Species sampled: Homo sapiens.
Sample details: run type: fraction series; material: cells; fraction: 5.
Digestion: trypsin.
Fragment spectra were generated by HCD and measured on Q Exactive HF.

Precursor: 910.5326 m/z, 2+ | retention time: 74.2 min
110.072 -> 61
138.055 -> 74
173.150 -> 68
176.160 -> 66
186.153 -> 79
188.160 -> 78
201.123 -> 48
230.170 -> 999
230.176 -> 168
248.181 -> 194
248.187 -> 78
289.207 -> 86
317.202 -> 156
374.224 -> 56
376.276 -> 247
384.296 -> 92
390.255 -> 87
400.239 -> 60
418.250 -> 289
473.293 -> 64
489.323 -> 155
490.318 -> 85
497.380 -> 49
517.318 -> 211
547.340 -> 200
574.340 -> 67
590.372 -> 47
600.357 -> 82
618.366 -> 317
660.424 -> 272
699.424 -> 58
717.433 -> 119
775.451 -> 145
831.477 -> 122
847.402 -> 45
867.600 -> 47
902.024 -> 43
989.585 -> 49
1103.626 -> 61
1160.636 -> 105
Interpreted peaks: y(1) 376.276 | y(2) 490.318 | y(3) 547.340 | y(4) 660.424 | y(5) 775.451 | y(7) 989.585 | y(8) 1103.626 | b(1) 317.202 | b(2) 418.250 | b(3) 517.318 | b(4) 618.366 | b(5) 717.433 | b(6) 831.477 | b(9) 1160.636 | y(2)-NH3 473.293 | b(2)-H2O 400.239 | b(4)-H2O 600.357 | b(5)-H2O 699.424 | a(1) 289.207 | a(2) 390.255 | a(3) 489.323 | a(4) 590.372 | prec-NH3++ 902.024 | internal TV 201.123 | tag ion 230.170
Putative IDs:
1. (tmt)-STVTVNTIDLGNK(tmt)	0.99
Modifications: a TMT 6/10/11-plex tag on the N-terminus and a TMT 6/10/11-plex tag on K13; Formula: C73[13C]8H140N18[15N]2O26; Theoretical neutral mass: 1819.0457 Da; Precursor error: +2.7 ppm; Intensity explained: 77%; Bonds covered: 11 of 12; Source protein: Inositol 1,4,5-trisphosphate-gated calcium channel ITPR2 (ITPR2, Q14571); Species: Homo sapiens; Order not shown by the fragments: T7-I8